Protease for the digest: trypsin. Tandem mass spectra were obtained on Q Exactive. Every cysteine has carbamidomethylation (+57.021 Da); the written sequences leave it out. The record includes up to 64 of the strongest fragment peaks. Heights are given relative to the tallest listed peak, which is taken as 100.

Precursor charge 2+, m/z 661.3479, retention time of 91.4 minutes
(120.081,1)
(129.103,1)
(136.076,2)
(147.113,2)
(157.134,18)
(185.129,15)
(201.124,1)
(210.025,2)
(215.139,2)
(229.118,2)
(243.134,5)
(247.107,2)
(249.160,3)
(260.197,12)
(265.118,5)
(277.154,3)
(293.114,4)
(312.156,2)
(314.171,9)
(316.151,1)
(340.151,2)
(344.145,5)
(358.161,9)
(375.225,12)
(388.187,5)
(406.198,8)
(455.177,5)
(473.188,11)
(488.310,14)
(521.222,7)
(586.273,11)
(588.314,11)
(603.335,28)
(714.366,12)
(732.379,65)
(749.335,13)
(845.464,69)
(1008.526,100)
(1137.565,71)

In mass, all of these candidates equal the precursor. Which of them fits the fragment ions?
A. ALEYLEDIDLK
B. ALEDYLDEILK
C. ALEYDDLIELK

A. b and y ions matched: 11 for A, 6 for B and 7 for C.

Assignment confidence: almost certain
Ion assignments: y_1 = 147.11 | y_2 = 260.20 | y_3 = 375.23 | y_4 = 488.31 | y_5 = 603.34 | y_6 = 732.38 | y_7 = 845.46 | y_8 = 1008.53 | y_9 = 1137.57 | b_2 = 185.13 | b_3 = 314.17 | y_1-H2O = 129.10 | y_6-H2O = 714.37 | a_2 = 157.13 | DI-CO internal = 201.12 | LE-CO internal = 215.14 | DI internal = 229.12 | LE internal = 243.13 | YL-CO internal = 249.16 | EY-CO internal = 265.12 | YL internal = 277.15 | EY internal = 293.11 | LED-H2O internal = 340.15 | DID internal = 344.15 | LED internal = 358.16 | LEY-H2O internal = 388.19 | LEY internal = 406.20 | EDID internal = 473.19 | YLED internal = 521.22 | imm(Y) = 136.08